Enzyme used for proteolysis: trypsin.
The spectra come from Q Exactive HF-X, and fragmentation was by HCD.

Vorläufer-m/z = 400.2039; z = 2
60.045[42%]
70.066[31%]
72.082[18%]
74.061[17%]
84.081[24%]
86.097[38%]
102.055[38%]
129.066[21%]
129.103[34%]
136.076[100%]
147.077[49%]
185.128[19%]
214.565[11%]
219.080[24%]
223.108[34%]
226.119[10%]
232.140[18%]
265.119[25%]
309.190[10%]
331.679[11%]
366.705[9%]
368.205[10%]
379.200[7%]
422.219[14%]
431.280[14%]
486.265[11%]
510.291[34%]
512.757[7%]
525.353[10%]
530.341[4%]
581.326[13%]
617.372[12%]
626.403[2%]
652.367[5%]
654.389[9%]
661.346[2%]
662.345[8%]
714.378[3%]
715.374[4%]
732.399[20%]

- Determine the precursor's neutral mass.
  First m/z − 1.00728, then × 2: 798.393 Da.

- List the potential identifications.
  M[Oxidation]AAPIDR[Label:13C(6)15N(4)]
Conf.: very high

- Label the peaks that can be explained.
  86.097 = imm. L/I, 510.291 = y4, 70.066 = imm. P, 219.080 = b2, 185.128 = y1, 581.326 = y5, 226.119 = b3-64, 368.205 = precursor-64^2+, 652.367 = y6

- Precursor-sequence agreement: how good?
  Using the theoretical m/z of 400.2039, one obtains an error of -0.1 ppm.

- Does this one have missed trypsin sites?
  None present.